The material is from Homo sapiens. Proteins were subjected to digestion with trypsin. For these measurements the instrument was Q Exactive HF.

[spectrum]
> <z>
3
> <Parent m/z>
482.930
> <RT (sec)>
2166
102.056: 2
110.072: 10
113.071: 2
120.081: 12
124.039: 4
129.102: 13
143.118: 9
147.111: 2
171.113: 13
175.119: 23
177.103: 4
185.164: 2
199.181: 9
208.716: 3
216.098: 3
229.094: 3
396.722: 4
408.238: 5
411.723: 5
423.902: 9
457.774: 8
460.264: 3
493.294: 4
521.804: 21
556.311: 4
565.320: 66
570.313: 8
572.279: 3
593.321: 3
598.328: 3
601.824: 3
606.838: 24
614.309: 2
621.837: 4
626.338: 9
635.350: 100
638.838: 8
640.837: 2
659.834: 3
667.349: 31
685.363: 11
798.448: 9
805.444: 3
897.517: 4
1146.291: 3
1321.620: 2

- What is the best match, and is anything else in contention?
  LGM(+15.99)SGAVLLERER
Estimated confidence: 99%
Runners-up: none found

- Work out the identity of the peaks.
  {"y1": 175.119, "y3": 460.264, "y6^2": 408.238, "y7^2": 457.774, "y8^2": 493.294, "y9^2": 521.804, "y10^2": 565.320, "y11^2": 638.838, "y12^2": 667.349, "b2": 171.113, "y4-NH3": 572.279, "y5-NH3": 685.363, "y6-NH3": 798.448, "y7-NH3": 897.517, "y10-H2O^2": 556.311, "y11-CH4SO^2": 606.838, "y12-CH4SO^2": 635.350, "a2": 143.118, "SGA internal": 216.098, "immonium E": 102.056}

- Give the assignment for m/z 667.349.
  m/z 667.349 = y12^2; the last 12 residues (GMSGAVLLERER), charge 2+.